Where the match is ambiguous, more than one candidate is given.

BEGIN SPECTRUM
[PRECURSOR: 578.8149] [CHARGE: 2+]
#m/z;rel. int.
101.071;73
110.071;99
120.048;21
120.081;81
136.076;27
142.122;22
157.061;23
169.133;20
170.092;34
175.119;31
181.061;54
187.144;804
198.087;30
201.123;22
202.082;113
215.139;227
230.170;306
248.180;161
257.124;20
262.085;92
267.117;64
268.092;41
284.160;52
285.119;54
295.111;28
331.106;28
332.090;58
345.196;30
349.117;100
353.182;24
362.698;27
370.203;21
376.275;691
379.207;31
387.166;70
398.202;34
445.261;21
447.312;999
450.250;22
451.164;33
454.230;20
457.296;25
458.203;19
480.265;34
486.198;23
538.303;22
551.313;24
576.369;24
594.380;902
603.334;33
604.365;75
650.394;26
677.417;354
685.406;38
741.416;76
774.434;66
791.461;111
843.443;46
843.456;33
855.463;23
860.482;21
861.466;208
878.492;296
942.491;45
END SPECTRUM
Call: TLSNM(+15.99)FAK(+229.16)
Confidence: near certain, 99%
Modified residues: oxidation on M5 and a TMT 6/10/11-plex tag on K8
Mass error: -0.7 ppm
Backbone bonds with an ion: 6 of 7
Protein: DUF4393 domain-containing protein (CNH36_01565, A0A0U1MZJ5)
Taxon: Staphylococcus aureus
Precursor neutral mass: 1155.615 Da
Order not shown by the fragments: T1-L2
Peak labels:
| m/z | ion |
|---|---|
| 120.081 | imm(F) |
| 187.144 | a2 |
| 201.123 | internal LS |
| 202.082 | internal SN |
| 215.139 | b2 |
| 230.170 | whole tag |
| 262.085 | internal NM(+15.99) |
| 267.117 | internal M(+15.99)F-CO |
| 284.160 | b3-H2O |
| 295.111 | internal M(+15.99)F |
| 331.106 | internal SNM(+15.99)-H2O |
| 349.117 | internal SNM(+15.99) |
| 362.698 | y4-NH3++ |
| 376.275 | y1 |
| 398.202 | b4-H2O |
| 447.312 | y2 |
| 576.369 | y3-H2O |
| 594.380 | y3 |
| 677.417 | y4-CH4SO |
| 741.416 | y4 |
| 791.461 | y5-CH4SO |
| 855.463 | y5 |
| 878.492 | y6-CH4SO |
| 942.491 | y6 |

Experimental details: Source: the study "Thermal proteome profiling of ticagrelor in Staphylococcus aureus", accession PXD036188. Species: Staphylococcus aureus. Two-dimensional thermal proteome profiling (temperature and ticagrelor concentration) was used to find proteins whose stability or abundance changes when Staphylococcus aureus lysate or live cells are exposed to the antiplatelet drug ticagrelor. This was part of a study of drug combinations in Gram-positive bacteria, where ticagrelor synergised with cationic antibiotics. Protease used: trypsin. For these measurements the instrument was Q Exactive.